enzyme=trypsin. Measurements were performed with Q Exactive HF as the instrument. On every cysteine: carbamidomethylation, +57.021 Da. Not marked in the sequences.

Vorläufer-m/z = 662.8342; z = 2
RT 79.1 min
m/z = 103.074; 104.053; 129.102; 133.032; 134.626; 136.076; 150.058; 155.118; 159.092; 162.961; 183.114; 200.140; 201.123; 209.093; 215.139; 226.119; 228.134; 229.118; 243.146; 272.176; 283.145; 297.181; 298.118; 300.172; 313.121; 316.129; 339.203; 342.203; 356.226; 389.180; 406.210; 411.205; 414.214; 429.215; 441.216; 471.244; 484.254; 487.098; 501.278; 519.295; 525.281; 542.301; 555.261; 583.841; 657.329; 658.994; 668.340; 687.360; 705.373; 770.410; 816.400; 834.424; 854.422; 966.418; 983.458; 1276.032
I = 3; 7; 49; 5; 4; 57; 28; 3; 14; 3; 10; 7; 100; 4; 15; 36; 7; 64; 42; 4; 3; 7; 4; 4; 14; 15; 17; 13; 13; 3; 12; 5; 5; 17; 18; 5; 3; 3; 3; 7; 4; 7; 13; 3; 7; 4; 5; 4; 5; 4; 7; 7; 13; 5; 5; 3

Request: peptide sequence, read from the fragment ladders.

The precursor appears at m/z 662.8342 with charge 2+; its neutral mass is 1323.654 Da.

y fragments, read from the C-terminus, starting with one water and one proton (19.018):
y1 150.058: +131.040 = M
y2 313.121: +163.063 = Y
y3 441.216: +128.095 = K
y4 555.261: +114.045 = N
y5 668.340: +113.079 = L/I
y6 854.422: +186.082 = W
y7 983.458: +129.036 = E
Delta (MH+ - last y): 341.20 = residues not identified by this step

b series, read from the N-terminus, beginning at a proton (1.007):
b2 229.118: +228.111 = a gap, perhaps D + L/I, or E + V, or M + P
b3 342.203: +113.085 = L/I
b4 471.244: +129.041 = E
b5 657.329: +186.085 = W
b6 770.410: +113.081 = L/I

Result: [228.111]LEWLNKYM, incomplete where a mass is shown. Each L may be isoleucine.

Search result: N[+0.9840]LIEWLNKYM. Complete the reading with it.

N[+0.9840]L accounts for the 228.111 gap (calc. 228.111).
Peptide mass: 1323.653 Da (calculated).

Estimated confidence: 98%
Peak assignments: 104.053 imm. M | 136.076 imm. Y | 150.058 y(1) | 159.092 imm. W | 200.140 int. LN-CO | 201.123 a(2) | 228.134 int. LN | 229.118 b(2) | 243.146 int. NK | 272.176 int. WL-CO | 298.118 int. EW-H2O | 300.172 int. WL | 313.121 y(2) | 316.129 int. EW | 342.203 b(3) | 356.226 int. LNK | 406.210 int. NKY | 411.205 int. IEW-H2O | 414.214 int. WLN | 429.215 int. IEW | 441.216 y(3) | 471.244 b(4) | 519.295 int. LNKY | 542.301 int. LIEW | 555.261 y(4) | 657.329 b(5) | 668.340 y(5) | 770.410 b(6) | 854.422 y(6) | 983.458 y(7)